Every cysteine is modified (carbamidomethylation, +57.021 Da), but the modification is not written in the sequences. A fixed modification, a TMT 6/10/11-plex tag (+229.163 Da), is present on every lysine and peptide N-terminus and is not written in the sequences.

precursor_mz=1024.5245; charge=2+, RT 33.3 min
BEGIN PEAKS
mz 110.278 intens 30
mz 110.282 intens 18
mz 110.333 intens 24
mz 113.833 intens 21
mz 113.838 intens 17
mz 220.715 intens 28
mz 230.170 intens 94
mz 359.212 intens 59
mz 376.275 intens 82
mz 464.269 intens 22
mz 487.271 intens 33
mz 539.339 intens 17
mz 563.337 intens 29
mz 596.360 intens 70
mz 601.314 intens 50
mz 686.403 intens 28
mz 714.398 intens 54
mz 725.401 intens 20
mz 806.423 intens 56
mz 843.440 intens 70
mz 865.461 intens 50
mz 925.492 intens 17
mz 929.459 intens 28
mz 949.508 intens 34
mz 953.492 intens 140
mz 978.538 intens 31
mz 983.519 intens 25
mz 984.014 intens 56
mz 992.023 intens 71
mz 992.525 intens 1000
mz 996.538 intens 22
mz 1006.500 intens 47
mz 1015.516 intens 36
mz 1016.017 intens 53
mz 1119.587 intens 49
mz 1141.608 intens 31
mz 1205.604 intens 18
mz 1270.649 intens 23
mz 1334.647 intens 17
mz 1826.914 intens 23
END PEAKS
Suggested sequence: EQNIEYLGM(+15.99)EGYK (high)
PTMs: oxidation on M9 | Monoisotopic mass: 2047.0338 Da | Precursor error: +0.3 ppm | Bond coverage: 11 of 12 | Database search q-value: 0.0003
Fragment annotation:
* 992.525 = precursor-CH4SO++
* 230.170 = tag ion
* 376.275 = y1
* 596.360 = y3
* 843.440 = b5
* 359.212 = b1
* 714.398 = b4
* 1016.017 = precursor-NH3++
* 865.461 = y6-CH4SO
* 601.314 = b3
* 1119.587 = b7
* 1006.500 = b6
* 1015.516 = precursor-H2O++
* 487.271 = b2
* 978.538 = y7-CH4SO
* 1141.608 = y8-CH4SO
* 686.403 = a4
* 929.459 = y6
* 1270.649 = y9-CH4SO
* 725.401 = y4
* 1205.604 = y8
* 539.339 = y2
* 1334.647 = y9

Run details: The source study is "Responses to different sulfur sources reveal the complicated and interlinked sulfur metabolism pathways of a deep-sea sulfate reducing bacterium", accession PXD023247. The sample was taken from Oceanidesulfovibrio marinus. Enzyme used for proteolysis: trypsin. Tandem mass spectra were obtained on Q Exactive Plus by means of HCD fragmentation.